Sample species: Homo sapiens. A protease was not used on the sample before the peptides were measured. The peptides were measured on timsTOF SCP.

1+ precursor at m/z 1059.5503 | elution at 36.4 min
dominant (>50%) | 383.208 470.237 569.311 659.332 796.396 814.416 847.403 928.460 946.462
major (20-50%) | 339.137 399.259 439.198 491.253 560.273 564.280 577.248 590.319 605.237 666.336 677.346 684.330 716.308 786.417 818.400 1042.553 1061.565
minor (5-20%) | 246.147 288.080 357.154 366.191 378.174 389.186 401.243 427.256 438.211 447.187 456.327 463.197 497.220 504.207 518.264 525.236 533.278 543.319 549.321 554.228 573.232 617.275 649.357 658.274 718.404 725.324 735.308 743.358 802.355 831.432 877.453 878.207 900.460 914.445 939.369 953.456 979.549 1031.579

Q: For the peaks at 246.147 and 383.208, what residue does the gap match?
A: The match is histidine (H): gap 137.061, residue mass 137.059.

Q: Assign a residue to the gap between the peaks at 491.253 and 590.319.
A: With a residue mass of 99.068, valine (V) matches the gap of 99.066.

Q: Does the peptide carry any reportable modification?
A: No reportable modification.

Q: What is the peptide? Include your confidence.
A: VIYDVSHNI (prob. 0.99)

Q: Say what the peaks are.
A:
m/z 814.42: b(7)
m/z 470.24: y(4)
m/z 847.40: y(7)
m/z 928.46: b(8)
m/z 383.21: y(3)
m/z 569.31: y(5)
m/z 796.40: b(7)-H2O
m/z 491.25: b(4)
m/z 786.42: a(7)
m/z 590.32: b(5)
m/z 439.20: internal DVSH
m/z 666.34: y(6)-H2O
m/z 677.35: b(6)
m/z 684.33: y(6)
m/z 649.36: a(6)
m/z 438.21: internal VSHN
m/z 246.15: y(2)
m/z 900.46: a(8)
m/z 378.17: internal YDV

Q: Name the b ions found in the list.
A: b4, b5, b6, b7 and b8.